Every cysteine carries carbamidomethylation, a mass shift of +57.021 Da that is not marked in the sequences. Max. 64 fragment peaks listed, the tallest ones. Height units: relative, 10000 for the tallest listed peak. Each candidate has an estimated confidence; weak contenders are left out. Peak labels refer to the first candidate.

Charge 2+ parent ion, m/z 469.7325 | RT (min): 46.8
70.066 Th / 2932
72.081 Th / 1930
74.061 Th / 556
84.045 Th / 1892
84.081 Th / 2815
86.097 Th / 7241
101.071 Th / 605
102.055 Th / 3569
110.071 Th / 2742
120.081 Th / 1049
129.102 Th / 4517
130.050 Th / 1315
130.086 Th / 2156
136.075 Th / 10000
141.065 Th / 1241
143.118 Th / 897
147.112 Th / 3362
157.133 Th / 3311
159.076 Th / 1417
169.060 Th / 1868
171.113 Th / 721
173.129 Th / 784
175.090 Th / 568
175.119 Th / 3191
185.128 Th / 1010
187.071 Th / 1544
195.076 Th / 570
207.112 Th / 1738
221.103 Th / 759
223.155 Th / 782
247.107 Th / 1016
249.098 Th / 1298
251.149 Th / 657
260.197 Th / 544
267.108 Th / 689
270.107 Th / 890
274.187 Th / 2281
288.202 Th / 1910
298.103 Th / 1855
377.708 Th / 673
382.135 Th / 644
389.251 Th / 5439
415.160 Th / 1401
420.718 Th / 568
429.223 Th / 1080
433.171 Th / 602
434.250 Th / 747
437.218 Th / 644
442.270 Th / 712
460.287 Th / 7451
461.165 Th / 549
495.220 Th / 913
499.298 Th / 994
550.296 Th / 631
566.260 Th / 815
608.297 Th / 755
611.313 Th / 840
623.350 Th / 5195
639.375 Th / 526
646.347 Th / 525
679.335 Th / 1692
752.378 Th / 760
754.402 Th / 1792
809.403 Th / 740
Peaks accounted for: 175.119 = y1, 288.202 = y2, 389.251 = y3, 460.287 = y4, 623.350 = y5, 809.403 = y7, 187.071 = b2, 442.270 = y4-H2O, 169.060 = b2-H2O, 298.103 = b3-H2O, 461.165 = b4-H2O, 102.055 = a1, 159.076 = a2, 74.061 = imm T, 84.045 = imm E-H2O, 86.097 = imm L/I, 136.075 = imm Y
Sequence: EGEYATLR 0.99
Chemical formula: C40H63N11O15
Mass error: -0.1 ppm
Share of listed intensity explained: 48%
Measured neutral mass: 937.450 Da

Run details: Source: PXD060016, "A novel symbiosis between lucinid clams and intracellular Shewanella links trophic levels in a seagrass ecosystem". Conditions of this sample: organism: Loripes orbiculatus with symbionts (Candidatus Thiodiazotropha taylori, Shewanella sp.); material: gill tissue; setting: intertidal seagrass sediment. Protein cleavage by trypsin. MS2 spectra: HCD, acquired on Q Exactive HF.